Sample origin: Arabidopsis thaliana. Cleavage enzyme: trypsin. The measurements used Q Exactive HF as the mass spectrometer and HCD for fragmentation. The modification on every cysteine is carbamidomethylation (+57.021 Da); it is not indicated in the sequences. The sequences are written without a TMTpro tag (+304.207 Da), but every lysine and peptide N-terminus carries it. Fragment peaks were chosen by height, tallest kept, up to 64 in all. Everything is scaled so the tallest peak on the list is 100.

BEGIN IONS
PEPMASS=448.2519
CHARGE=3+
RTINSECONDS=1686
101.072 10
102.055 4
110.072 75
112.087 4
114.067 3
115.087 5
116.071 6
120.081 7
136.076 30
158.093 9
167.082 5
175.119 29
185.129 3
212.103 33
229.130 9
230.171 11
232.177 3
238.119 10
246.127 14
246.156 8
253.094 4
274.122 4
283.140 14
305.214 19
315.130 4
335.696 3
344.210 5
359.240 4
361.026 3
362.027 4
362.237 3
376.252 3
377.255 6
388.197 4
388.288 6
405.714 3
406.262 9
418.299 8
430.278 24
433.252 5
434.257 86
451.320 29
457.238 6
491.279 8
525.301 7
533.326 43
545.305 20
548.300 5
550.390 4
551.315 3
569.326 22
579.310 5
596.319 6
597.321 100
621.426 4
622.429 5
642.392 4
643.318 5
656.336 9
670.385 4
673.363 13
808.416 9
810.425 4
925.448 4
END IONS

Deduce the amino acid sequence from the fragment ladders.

The precursor appears at m/z 448.2519 with charge 3+; its neutral mass is 1341.734 Da.

y ions read from the C-terminal end; the starting point is water plus a proton (19.018):
y1 175.119: +156.101 = R
y2 246.156: +71.037 = A
y3 359.240: +113.084 = L/I
y4 430.278: +71.038 = A
y5 545.305: +115.027 = D
y6 673.363: +128.058 = Q
y7 810.425: +137.062 = H
y8 925.448: +115.023 = D
The last y ion falls 417.29 short of MH+, which corresponds to L/I with the terminal +304.21

Reading from the N-terminal end, the b series starts at a proton (1.007):
b1 418.299: +417.292 = L/I with the terminal +304.21
b2 533.326: +115.027 = D
b3 670.385: +137.059 = H

The assignment is LDHQDAIAR, and calculation gives its mass as 1341.733 Da. The masses do not tell L from I, so that choice is not read from the ladders.

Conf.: confident
Fragment ions: Q immonium (101.072), H immonium (110.072), R-NH3 immonium (112.087), y1-NH3 (158.093), y1 (175.119), y2-NH3 (229.130), y2 (246.156), tag ion (305.214), internal QDA (315.130), b3^2 (335.696), y3 (359.240), y7^2 (405.714), b1 (418.299), y4 (430.278), b5^2 (457.238), b2 (533.326), y5 (545.305), a3 (642.392), y6-NH3 (656.336), b3 (670.385), y6 (673.363), y7 (810.425), y8 (925.448)